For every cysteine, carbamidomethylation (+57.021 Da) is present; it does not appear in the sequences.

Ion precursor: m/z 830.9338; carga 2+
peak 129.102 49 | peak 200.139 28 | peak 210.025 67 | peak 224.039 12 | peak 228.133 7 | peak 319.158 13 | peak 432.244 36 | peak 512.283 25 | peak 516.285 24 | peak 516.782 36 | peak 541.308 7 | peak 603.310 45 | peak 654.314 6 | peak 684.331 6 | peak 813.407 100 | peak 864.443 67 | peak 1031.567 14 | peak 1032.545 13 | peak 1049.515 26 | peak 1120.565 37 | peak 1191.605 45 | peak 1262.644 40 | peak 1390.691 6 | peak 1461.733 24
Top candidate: AKAQAAANAPLGSSFEK
Conf.: 0.99
Modified residues: none | Bond coverage: 8 of 16 | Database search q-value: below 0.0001 | Species: Pseudomonas putida | Measured neutral mass: 1659.853 Da | Stretches of unproven order: A1-K2, N8-A9, P10-L11, G12-K17
Identified fragments: y1-H2O 129.102; b2 200.139; b6 541.308; y6 654.314; y8 864.443; y10 1049.515; y11 1120.565; y12 1191.605; y13 1262.644; y14 1390.691; y15 1461.733

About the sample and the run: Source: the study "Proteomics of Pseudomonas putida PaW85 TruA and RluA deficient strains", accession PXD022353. Material from Pseudomonas putida KT2440 was analysed. Protease: trypsin. Acquired on LTQ Orbitrap XL.